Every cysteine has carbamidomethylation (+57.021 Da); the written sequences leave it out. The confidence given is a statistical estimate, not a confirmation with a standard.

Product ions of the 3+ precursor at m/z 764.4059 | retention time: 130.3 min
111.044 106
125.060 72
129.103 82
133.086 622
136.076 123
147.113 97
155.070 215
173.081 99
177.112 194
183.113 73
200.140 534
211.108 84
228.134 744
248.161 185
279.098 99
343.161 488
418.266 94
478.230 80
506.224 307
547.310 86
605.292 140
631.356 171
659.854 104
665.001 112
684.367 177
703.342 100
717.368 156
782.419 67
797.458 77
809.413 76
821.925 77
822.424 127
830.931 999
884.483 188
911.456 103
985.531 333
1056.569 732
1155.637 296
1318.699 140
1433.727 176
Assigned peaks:
147.113  y1 +K
248.161  y2 +T
418.266  y4 +AV
547.310  y5 +E
684.367  y6 +H
797.458  y7 +I
884.483  y8 +S
985.531  y9 +T
1056.569  y10 +A
1155.637  y11 +V
1318.699  y12 +Y
659.854  y12^2+
1433.727  y13 +D
717.368  y13^2+
830.931  y15^2+ +NL
129.103  y1-H2O
821.925  y15-H2O^2+
822.424  y15-NH3^2+
200.140  internal NL-CO
228.134  internal NL
279.098  internal DY
343.161  internal NLD
506.224  internal NLDY
136.076  Y immonium
Sequence: (carb)-SGLTTKNLDYVATSIHEAVTK, fairly confident, 90%
Mods: carbamylation on the N-terminus; Chemical formula: C99H163N27O35; Precursor mass error: +6.7 ppm; Protein: Aspartate aminotransferase, cytoplasmic (GOT1, P17174); Measured neutral mass: 2290.196 Da; Order not fixed by the main ion series: S1-K6, N7-L8, A18-V19

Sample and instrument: organism=Homo sapiens. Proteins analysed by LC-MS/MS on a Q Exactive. How were the ions fragmented? By HCD.